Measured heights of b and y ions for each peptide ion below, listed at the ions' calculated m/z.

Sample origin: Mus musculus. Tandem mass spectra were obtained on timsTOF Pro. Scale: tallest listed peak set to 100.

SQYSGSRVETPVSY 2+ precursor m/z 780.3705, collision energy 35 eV
379.161 12 <b3>
465.234 69 <y4>
466.193 64 <b4>
566.282 74 <y5>
766.348 35 <b7>
994.459 100 <b9>
1094.548 42 <y10>
1095.506 51 <b10>

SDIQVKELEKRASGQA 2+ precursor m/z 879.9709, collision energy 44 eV
433.204 14 <y5>
444.209 40 <b4>
543.277 100 <b5>
717.400 14 <y7>
800.415 37 <b7>
846.443 35 <y8>
959.527 14 <y9>
1042.542 41 <b9>
1088.569 20 <y10>

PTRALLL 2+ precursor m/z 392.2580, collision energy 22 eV
355.209 10 <b3>
426.246 13 <b4>
539.330 100 <b5>
585.408 18 <y5>
652.414 58 <b6>
686.456 51 <y6>

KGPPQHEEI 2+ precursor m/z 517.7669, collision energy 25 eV
380.229 44 <b4>
390.187 27 <y3>
508.288 49 <b5>
527.246 93 <y4>
645.347 34 <b6>
655.305 32 <y5>
752.357 100 <y6>
774.389 84 <b7>
849.410 50 <y7>
903.432 59 <b8>
906.432 57 <y8>